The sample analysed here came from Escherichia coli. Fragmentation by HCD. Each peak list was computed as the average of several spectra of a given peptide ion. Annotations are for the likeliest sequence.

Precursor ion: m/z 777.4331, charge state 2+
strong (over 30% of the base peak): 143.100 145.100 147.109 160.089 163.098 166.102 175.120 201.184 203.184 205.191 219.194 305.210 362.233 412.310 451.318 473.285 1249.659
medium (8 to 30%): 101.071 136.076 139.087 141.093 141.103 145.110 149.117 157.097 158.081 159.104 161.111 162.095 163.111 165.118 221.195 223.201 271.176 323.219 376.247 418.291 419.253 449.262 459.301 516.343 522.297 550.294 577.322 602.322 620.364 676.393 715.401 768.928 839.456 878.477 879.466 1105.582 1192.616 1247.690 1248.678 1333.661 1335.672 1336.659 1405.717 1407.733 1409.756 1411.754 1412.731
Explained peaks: 1249.659 (b9-17) | 175.120 (y1) | 473.285 (y4) | 305.210 (whole tag) | 362.233 (b1) | 577.322 (b3) | 676.393 (b4) | 878.477 (y7) | 839.456 (b5) | 1192.616 (y10) | 136.076 (immonium Y) | 101.071 (immonium Q) | 1248.678 (b9-18) | 449.262 (b2) | 879.466 (y7 13C) | 602.322 (y5) | 1105.582 (y9) | 715.401 (y6) | 271.176 (y2-17) | 768.928 (p-17^2)
ID: [+304.2054]-GSQVYIEGQLR
How sure: high
Elemental formula: C61[13C]7H112N19[15N]O21; Calculated monoisotopic mass: 1552.8516 Da; Intensity explained: 30%; From protein: Single-stranded DNA-binding protein (ssb, P0AGE0); Position in protein: 75-85; Organism: Escherichia coli; Residues the ladder does not order: G8-L10